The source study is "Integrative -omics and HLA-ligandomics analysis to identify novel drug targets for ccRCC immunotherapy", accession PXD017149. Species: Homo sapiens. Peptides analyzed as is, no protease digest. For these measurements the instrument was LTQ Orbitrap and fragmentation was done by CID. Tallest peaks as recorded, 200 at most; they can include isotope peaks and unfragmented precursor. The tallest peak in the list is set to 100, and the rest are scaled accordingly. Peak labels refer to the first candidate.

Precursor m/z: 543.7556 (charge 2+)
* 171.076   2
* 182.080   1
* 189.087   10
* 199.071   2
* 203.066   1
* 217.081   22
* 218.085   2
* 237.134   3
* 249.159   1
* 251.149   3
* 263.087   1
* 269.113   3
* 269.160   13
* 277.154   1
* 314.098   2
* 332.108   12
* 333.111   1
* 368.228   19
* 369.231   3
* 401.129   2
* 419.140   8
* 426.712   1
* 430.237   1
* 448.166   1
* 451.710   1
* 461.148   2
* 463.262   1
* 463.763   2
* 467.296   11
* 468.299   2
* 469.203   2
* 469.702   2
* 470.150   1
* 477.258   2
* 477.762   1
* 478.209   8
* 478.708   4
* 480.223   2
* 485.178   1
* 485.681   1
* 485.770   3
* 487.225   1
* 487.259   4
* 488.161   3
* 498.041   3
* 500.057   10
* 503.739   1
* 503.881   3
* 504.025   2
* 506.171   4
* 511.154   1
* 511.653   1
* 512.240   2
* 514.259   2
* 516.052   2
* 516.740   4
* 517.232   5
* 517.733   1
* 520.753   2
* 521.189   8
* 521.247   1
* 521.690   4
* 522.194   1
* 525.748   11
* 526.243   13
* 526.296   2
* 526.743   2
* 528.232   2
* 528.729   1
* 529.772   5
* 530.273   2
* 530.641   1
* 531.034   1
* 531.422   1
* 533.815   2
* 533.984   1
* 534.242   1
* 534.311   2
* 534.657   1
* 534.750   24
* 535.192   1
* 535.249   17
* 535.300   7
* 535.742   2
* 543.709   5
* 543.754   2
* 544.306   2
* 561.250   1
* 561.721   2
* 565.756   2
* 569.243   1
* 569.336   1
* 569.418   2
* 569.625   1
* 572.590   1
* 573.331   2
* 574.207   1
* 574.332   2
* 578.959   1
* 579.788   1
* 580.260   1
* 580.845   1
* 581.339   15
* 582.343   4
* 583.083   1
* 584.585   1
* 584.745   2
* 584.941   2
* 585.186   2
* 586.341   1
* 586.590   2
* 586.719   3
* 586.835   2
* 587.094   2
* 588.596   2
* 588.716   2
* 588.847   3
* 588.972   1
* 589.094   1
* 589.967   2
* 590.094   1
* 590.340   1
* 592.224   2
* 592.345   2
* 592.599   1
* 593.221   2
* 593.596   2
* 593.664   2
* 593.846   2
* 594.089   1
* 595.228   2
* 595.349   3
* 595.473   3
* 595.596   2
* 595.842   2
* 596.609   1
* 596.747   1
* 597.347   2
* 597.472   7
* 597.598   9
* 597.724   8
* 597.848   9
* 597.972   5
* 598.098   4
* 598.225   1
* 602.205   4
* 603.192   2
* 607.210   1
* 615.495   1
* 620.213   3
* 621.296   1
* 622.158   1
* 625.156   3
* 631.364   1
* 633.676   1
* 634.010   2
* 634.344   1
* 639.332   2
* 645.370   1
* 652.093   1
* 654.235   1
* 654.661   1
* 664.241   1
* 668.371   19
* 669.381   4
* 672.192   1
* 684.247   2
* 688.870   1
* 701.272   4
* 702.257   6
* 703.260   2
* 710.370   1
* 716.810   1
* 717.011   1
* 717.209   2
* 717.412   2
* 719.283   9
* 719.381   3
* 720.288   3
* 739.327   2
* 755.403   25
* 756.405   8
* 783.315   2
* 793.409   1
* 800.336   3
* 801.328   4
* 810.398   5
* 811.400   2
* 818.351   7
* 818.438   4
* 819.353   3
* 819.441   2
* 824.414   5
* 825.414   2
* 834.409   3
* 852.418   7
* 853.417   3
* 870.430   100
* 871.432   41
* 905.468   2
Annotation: 269.160 -> y2+; 368.228 -> y3+; 467.296 -> y4+; 581.339 -> y5+; 668.371 -> y6+; 755.403 -> y7+; 870.430 -> y8+; 217.081 -> b2+; 332.108 -> b3+; 419.140 -> b4+; 506.171 -> b5+; 620.213 -> b6+; 719.283 -> b7+; 818.351 -> b8+; 478.209 -> b9++; 251.149 -> y2-H2O+; 852.418 -> y8-H2O+; 426.712 -> y8-H2O++; 199.071 -> b2-H2O+; 314.098 -> b3-H2O+; 401.129 -> b4-H2O+; 488.161 -> b5-H2O+; 602.205 -> b6-H2O+; 603.192 -> b6-NH3+; 701.272 -> b7-H2O+; 702.257 -> b7-NH3+; 800.336 -> b8-H2O+; 801.328 -> b8-NH3+; 469.203 -> b9-H2O++; 189.087 -> a2+; 534.750 -> parent-H2O++; 543.754 -> parent++; 203.066 -> int DS; 237.134 -> int VH; 218.085 -> b2+ 13C; 333.111 -> b3+ 13C; 369.231 -> y3+ 13C; 468.299 -> y4+ 13C; 469.702 -> b9-H2O++ 13C; 478.708 -> b9++ 13C; 535.249 -> parent-H2O++ 13C; 582.343 -> y5+ 13C; 669.381 -> y6+ 13C; 703.260 -> b7-NH3+ 13C; 720.288 -> b7+ 13C; 756.405 -> y7+ 13C; 819.353 -> b8+ 13C; 853.417 -> y8-H2O+ 13C; 871.432 -> y8+ 13C
Potential peptides:
1. SEDSSNVVHL - high
Mods: none; Elemental formula: C44H71N13O19; Monoisotopic mass: 1085.4989 Da; Precursor mass error: -2.1 ppm; Cleavages seen: 8 of 9; Species: Homo sapiens; Neutral mass: 1085.497 Da